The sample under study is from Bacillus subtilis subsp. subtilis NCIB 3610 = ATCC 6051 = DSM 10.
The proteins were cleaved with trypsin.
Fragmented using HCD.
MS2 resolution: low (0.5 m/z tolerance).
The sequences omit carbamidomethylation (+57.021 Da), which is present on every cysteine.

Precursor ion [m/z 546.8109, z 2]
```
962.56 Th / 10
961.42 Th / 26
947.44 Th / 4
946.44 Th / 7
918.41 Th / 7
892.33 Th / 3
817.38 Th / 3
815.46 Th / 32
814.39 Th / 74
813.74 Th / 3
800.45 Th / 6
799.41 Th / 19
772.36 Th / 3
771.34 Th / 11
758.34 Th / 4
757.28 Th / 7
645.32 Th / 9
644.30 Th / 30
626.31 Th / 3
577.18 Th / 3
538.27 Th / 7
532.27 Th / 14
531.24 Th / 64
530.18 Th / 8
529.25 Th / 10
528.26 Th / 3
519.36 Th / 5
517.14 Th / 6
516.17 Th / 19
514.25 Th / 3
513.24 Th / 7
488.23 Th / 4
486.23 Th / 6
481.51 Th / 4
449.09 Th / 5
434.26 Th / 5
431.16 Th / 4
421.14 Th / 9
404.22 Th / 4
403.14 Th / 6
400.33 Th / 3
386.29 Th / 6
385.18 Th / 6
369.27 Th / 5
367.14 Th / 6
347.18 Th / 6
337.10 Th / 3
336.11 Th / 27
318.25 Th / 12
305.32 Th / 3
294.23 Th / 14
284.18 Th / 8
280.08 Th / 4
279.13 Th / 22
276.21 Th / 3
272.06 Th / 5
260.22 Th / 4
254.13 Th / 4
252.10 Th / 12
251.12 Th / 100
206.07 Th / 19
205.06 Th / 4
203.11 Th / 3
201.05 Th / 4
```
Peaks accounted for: 251.12 a2; 260.22 y2; 279.13 b2; 336.11 b3; 347.18 y3; 421.14 a4; 431.16 b4-H2O; 434.26 y4; 449.09 b4; 513.24 y5-H2O; 531.24 y5; 532.27 y5 isotope; 626.31 y6-H2O; 644.30 y6; 645.32 y6 isotope; 814.39 y8; 815.46 y8 isotope; 918.41 a9; 946.44 b9; 947.44 b9 isotope; 961.42 y9; 962.56 y9 isotope
Top candidate: MFGLLPSSLK
Probability correct: 99%
Not ruled out: -
Calculated monoisotopic mass: 1091.6049 Da; Precursor error: +2.1 ppm; Protein: 2-hydroxy-3-keto-5-methylthiopentenyl-1-phosphate phosphatase (mtnX, O31667); Species: Bacillus subtilis; Measured neutral mass: 1091.607 Da; Order taken from the database: none